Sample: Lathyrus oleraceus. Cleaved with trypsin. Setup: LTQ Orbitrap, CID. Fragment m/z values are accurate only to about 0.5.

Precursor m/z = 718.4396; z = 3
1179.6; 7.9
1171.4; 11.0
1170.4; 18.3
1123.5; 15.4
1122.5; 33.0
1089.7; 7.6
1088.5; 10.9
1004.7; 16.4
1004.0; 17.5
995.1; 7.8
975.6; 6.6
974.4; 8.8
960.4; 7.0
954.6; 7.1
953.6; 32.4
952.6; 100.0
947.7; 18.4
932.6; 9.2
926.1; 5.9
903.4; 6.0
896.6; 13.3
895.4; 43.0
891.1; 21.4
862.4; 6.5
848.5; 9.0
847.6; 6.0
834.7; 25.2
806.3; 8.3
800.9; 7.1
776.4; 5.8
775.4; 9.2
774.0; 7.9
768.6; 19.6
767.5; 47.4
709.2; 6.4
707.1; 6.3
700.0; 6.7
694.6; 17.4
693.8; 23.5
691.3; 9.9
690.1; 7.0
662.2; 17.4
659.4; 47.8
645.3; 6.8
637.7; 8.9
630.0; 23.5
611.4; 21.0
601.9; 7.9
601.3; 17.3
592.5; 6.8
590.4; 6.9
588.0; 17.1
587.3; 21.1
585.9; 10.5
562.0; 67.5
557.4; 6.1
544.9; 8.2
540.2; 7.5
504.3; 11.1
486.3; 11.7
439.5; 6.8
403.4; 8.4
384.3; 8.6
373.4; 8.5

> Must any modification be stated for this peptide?
Modifications to report: none.

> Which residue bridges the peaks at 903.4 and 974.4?
With a residue mass of 71.0, alanine (A) matches the gap of 71.0.

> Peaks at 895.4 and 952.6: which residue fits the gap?
Between the peaks lies a gap of 57.2, matching glycine (G), for which the residue mass is 57.0.

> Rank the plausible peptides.
SYKVALLGAAGGIGQPLALLIK - 99%

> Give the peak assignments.
ion	m/z
y3+ +LIK	373.4
y4+ +L	486.3
y5+ +A	557.4
y7+ +PL	767.5
y7++	384.3
y8+ +Q	895.4
y9+ +G	952.6
y11+ +GI	1122.5
y11++	562.0
y12+ +G	1179.6
y12++	590.4
y15++ +GAA	690.1
b6+	662.2
b7+ +L	775.4
b9+ +GA	903.4
b10+ +A	974.4
b12+ +GG	1088.5
b12++	544.9
b13++ +I	601.3
b14++ +G	630.0
b15++ +Q	693.8
b18++ +PLA	834.7
b19++ +L	891.1
b20++ +L	947.7
b21++ +I	1004.0
b6-NH3+	645.3
b21-H2O++	995.1
y7+ M+1	768.6
b7+ M+1	776.4
y8+ M+1	896.6
y9+ M+1	953.6
b12+ M+1	1089.7
y11+ M+1	1123.5